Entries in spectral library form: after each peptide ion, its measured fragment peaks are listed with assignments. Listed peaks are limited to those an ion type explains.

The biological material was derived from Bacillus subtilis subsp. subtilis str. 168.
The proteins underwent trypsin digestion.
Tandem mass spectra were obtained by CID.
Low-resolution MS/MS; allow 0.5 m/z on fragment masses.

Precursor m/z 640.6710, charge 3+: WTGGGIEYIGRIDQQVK
288.18 , 4 b(2); 472.43 , 7 y(8)²⁺; 528.77 , 5 y(9)²⁺; 595.73 , 2 b(11)²⁺; 610.40 , 12 y(10)²⁺; 675.08 , 16 y(11)²⁺;
731.69 , 4 y(12)²⁺; 788.62 , 14 y(14)²⁺; 817.17 , 100 y(15)²⁺; 867.48 , 14 y(16)²⁺; 886.40 , 3 y(7)
How sure: 0.99

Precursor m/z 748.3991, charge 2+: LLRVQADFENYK
310.08 , 15 y(2); 383.20 , 7 b(3); 407.14 , 8 y(3)-NH3; 424.34 , 10 y(3); 482.35 , 6 b(4); 553.35 , 7 y(4);
610.47 , 14 b(5); 675.53 , 11 b(11)²⁺; 681.51 , 10 b(6); 700.35 , 72 y(5); 701.40 , 17 y(5) M+1; 739.66 , 46 parent-H2O²⁺;
796.50 , 100 b(7); 797.46 , 42 b(7) M+1; 815.42 , 7 y(6); 943.48 , 18 b(8); 944.59 , 8 b(8) M+1; 1072.61 , 40 b(9);
1073.61 , 18 b(9) M+1; 1113.65 , 7 y(9); 1186.67 , 36 b(10); 1187.75 , 21 b(10) M+1; 1349.82 , 19 b(11); 1350.78 , 16 b(11) M+1
How sure: 0.99